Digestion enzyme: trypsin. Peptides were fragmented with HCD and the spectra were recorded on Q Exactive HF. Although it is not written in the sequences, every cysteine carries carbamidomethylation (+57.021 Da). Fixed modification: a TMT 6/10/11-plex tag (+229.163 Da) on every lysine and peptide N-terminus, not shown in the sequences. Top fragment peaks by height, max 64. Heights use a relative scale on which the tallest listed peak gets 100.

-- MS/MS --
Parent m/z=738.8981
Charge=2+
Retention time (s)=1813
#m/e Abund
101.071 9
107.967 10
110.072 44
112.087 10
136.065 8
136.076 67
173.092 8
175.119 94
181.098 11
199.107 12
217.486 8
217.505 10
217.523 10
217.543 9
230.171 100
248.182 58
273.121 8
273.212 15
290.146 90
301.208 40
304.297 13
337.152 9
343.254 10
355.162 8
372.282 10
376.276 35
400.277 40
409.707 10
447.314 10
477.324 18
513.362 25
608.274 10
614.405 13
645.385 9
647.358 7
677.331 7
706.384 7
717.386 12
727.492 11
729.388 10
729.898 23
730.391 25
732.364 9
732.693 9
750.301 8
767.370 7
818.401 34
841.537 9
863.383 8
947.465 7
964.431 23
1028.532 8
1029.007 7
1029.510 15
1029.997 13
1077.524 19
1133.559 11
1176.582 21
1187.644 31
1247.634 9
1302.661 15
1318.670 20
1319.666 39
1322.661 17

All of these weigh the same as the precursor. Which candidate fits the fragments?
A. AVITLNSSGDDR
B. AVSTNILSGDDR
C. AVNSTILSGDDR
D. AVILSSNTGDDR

A fits best. The matched b and y ions number 15 for A, 8 for B, 8 for C and 10 for D.

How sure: 99%
Identified fragments: R-17 immonium at 112.09, y1 at 175.12, intact tag at 230.17, y2-17 at 273.12, a1 at 273.21, y2 at 290.15, b1 at 301.21, a2 at 372.28, b2 at 400.28, b3 at 513.36, b4 at 614.41, b5 at 727.49, p-18^2+ at 729.90, p-17^2+ at 730.39, y7 at 750.30, b6 at 841.54, y8 at 863.38, y9 at 964.43, y10 at 1077.52, y11 at 1176.58, b10 at 1187.64, b11 at 1302.66